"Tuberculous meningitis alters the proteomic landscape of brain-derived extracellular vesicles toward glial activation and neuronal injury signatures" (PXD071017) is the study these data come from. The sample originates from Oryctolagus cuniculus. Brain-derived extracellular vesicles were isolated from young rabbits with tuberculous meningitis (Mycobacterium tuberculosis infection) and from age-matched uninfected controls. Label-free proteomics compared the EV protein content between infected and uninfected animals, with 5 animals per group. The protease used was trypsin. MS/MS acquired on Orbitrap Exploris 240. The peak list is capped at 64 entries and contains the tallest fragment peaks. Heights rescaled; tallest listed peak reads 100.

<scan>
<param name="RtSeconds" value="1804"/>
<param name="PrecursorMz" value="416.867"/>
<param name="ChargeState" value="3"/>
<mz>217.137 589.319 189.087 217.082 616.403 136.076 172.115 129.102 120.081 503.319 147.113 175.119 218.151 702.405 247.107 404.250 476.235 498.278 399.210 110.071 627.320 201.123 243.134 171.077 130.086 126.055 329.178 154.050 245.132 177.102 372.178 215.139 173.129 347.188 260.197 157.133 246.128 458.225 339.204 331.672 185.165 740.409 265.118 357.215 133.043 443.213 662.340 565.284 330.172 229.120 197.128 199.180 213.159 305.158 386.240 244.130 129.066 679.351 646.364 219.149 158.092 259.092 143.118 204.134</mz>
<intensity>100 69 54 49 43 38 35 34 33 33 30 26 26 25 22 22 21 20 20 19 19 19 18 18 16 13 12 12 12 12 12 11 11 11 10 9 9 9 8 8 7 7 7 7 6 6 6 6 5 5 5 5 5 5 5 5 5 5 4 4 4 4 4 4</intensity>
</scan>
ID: EYTDLEVSHR, high
Molecular formula: C53H81N15O20
Share of listed intensity explained: 15%
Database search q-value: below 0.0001
Assignments: 110.071 [immonium H]; 136.076 [immonium Y]; 158.092 [y1-NH3]; 175.119 [y1]; 265.118 [a2]; 305.158 [y5-H2O^2]; 399.210 [y3]; 498.278 [y4]; 627.320 [y5]; 740.409 [y6]